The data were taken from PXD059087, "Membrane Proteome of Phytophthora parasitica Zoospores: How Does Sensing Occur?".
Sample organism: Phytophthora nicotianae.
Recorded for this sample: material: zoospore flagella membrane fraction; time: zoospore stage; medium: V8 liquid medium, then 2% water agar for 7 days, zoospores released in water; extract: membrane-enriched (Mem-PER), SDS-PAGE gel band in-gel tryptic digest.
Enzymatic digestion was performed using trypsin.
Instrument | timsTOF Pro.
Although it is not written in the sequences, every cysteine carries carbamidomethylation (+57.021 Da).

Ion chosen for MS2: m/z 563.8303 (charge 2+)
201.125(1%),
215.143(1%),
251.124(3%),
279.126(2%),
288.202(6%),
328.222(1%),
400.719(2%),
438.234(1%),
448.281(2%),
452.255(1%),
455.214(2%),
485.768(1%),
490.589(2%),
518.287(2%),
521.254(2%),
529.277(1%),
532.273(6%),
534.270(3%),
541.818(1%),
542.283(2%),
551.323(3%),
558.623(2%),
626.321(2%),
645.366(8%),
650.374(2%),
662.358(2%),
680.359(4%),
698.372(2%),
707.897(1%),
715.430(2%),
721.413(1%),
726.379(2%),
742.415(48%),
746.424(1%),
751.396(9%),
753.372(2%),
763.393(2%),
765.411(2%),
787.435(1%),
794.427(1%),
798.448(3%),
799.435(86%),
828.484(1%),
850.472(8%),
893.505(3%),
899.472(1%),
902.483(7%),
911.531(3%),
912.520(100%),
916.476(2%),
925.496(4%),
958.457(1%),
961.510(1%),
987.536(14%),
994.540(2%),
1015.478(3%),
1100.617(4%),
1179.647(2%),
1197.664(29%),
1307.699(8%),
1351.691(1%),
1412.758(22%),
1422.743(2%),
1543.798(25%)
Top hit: TILGPIEN[Deamidated]IR
Conf.: confident
Mods: deamidation on N8; Elemental formula: C50H87N13O16; Calculated mass: 1125.6394 Da; Error: +5.9 ppm; Order taken from the database: T1-I2, E7-N8, I9-R10
Annotated peaks: 912.520 y8, 799.435 y7, 742.415 y6, 645.366 y5, 288.202 y2, 532.273 y4, 455.214 internal PIEN[Deamidated], 215.143 b2, 328.222 b3